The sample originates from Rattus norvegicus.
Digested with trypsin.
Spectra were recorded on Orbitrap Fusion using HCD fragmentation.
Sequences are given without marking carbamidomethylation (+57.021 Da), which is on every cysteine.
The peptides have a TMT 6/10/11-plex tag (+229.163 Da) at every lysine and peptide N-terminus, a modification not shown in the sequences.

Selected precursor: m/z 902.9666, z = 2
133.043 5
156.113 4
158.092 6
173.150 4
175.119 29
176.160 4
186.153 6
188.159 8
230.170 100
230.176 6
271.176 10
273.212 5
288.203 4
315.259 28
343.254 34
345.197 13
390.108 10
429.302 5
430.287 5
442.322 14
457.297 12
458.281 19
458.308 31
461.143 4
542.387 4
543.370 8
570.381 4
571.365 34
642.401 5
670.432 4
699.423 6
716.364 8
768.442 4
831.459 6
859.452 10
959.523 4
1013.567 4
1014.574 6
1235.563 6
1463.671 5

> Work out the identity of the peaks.
133.04 is Imm-C(cam), 158.09 is y1-NH3, 175.12 is y1, 230.17 is whole tag, 271.18 is y2-NH3, 288.20 is y2, 315.26 is a1, 343.25 is b1, 390.11 is internal CND, 442.32 is b2, 458.31 is y4, 461.14 is internal CNDA, 543.37 is a3, 571.37 is b3, 642.40 is b4, 699.42 is b5, 831.46 is a6, 859.45 is b6

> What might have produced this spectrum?
1. IVEAGCVCNDAVIR, high

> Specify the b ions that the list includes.
b1, b2, b3, b4, b5 and b6.

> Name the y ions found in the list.
y1, y2 and y4.

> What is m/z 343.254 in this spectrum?
At m/z 343.254: b1, corresponding to the first residue (I), charge 1+.